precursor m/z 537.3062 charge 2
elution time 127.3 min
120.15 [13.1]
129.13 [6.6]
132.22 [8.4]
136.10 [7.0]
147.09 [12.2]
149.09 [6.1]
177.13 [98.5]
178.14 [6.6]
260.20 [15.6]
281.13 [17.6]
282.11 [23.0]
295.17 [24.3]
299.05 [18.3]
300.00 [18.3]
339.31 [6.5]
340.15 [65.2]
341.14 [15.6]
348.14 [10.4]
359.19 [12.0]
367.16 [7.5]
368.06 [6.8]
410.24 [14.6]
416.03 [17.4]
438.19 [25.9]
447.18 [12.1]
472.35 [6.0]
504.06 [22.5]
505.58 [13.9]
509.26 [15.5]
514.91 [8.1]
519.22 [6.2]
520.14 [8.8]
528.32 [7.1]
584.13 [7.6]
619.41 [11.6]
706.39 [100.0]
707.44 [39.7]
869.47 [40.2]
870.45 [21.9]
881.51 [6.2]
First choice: (cam)-FYSFLVLK
How sure: 85%
Backbone bonds with an ion: 7 of 7
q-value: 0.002
Species: Mus musculus
Measured neutral mass: 1072.598 Da
Stretches of unproven order: none
Fragment ions: immonium F = 120.15 | y1-H2O = 129.13 | immonium Y = 136.10 | y1 = 147.09 | a1 = 177.13 | y2 = 260.20 | a2 = 340.15 | y3 = 359.19 | y4 = 472.35 | precursor-H2O^2+ = 528.32 | b4-H2O = 584.13 | y5 = 619.41 | y6 = 706.39 | y6 13C = 707.44 | y7 = 869.47 | y7 13C = 870.45

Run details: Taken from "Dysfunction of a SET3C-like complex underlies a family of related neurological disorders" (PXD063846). The sample was prepared from Mus musculus. Experimental condition: material: cells; treatment: bait: wild-type EGFP-ANKRD11. The protease used was trypsin. Fragmentation mode: HCD. MS2 resolution: low (0.5 m/z tolerance).